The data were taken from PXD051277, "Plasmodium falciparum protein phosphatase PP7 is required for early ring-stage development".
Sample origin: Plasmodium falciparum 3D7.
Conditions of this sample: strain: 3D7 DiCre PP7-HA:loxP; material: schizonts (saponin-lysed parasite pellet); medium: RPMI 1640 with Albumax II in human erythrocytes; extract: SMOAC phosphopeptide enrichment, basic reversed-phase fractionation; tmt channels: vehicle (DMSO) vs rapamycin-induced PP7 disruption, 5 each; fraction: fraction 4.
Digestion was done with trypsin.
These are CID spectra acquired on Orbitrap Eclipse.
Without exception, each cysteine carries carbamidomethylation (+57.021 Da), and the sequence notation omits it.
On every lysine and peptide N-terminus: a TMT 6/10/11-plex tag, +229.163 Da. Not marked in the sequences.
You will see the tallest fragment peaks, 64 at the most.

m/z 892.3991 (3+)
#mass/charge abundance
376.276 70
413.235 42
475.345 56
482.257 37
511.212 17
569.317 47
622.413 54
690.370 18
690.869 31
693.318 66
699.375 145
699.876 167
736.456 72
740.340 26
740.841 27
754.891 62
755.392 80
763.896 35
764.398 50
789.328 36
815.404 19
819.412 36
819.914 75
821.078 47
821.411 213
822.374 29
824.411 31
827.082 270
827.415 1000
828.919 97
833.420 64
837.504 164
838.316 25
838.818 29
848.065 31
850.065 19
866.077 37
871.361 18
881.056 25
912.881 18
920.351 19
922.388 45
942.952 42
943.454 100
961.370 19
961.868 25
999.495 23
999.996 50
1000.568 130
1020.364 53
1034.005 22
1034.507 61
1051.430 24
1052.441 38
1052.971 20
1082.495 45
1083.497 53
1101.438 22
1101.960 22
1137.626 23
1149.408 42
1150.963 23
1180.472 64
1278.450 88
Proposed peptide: NS(ph)S(ph)INDEEPYHYTNFVK (0.99)
Formula: C107[13C]8H171N25[15N]2O42P2; Theoretical neutral mass: 2674.1759 Da; Matched intensity: 43%; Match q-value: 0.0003; Protein match: Uncharacterized protein (PF3D7_0822900, Q8IB63); Residues: 560-576; Organism: Plasmodium falciparum; Stretches of unproven order: N1-S2, N5-D6, P9-Y10
Fragment ions: [(376.276, "y1"), (475.345, "y2"), (622.413, "y3"), (736.456, "y4"), (837.504, "y5"), (1000.568, "y6"), (1137.626, "y7"), (569.317, "y7²⁺"), (699.375, "y9²⁺"), (763.896, "y10²⁺"), (942.952, "y13²⁺"), (999.495, "y14²⁺"), (511.212, "b2"), (1020.364, "b6"), (1149.408, "b7"), (1278.450, "b8"), (838.316, "b11²⁺"), (690.370, "y9-H2O²⁺"), (754.891, "y10-H2O²⁺"), (819.412, "y11-H2O²⁺"), (1034.005, "y15-H3PO4²⁺"), (413.235, "b2-H3PO4"), (693.318, "b4-H3PO4"), (922.388, "b6-H3PO4"), (1051.430, "b7-H3PO4"), (1180.472, "b8-H3PO4"), (789.328, "b11-H3PO4²⁺"), (961.370, "b13-H2O²⁺"), (699.876, "y9²⁺ 13C"), (755.392, "y10-H2O²⁺ 13C"), (764.398, "y10²⁺ 13C"), (838.818, "b11²⁺ 13C"), (961.868, "b13-H2O²⁺ 13C"), (999.996, "y14²⁺ 13C")]